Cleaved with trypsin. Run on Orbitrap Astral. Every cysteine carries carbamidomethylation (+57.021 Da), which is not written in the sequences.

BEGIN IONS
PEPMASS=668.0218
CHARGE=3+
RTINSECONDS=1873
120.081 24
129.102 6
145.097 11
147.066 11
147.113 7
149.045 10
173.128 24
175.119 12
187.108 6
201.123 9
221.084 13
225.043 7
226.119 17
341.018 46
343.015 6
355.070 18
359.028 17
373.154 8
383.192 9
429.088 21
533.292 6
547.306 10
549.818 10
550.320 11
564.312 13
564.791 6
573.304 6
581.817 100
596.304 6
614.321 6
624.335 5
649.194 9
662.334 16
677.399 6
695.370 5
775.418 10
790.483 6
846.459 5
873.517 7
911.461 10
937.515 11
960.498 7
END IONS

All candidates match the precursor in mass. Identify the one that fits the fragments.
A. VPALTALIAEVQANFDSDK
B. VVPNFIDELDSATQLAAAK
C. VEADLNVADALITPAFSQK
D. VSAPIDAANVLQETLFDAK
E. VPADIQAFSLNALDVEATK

VPADIQAFSLNALDVEATK, labeled E.

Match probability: 99%
Peaks accounted for:
  147.113 y1
  547.306 y5
  662.334 y6
  775.418 y7
  846.459 y8
  960.498 y9
  383.192 b4
  624.335 b6
  695.370 b7
  129.102 y1-H2O
  911.461 b9-H2O
  120.081 immonium F